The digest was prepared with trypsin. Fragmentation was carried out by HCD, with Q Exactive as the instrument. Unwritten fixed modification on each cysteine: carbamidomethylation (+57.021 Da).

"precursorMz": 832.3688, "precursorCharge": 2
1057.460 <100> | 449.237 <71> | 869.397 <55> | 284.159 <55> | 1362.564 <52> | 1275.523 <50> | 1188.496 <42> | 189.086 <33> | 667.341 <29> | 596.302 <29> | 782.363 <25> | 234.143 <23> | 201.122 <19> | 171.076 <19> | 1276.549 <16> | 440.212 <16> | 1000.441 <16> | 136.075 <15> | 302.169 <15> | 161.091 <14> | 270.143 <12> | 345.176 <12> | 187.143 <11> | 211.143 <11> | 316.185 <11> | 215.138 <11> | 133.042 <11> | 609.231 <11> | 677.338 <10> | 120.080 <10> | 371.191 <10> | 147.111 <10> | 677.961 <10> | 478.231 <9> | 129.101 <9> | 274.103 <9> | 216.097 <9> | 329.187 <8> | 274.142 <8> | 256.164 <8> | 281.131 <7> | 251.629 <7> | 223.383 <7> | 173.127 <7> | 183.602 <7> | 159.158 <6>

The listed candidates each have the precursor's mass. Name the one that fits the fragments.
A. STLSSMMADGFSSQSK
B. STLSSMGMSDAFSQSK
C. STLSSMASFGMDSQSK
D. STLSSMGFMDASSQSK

Candidate B.

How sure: near certain
Identified fragments:
1057.460,y10+
449.237,y4+
869.397,y8+
284.159,b3-H2O+
1362.564,y13+
1275.523,y12+
1188.496,y11+
189.086,b2+
667.341,y6+
596.302,y5+
782.363,y7+
234.143,y2+
201.122,int LS
171.076,b2-H2O+
1000.441,y9+
302.169,b3+
161.091,a2+
345.176,y3-NH3+
187.143,int TL-CO
215.138,int TL
120.080,Imm-F
371.191,b4-H2O+
147.111,y1+
129.101,y1-H2O+
274.103,int SDA
216.097,int SQ
173.127,int LS-CO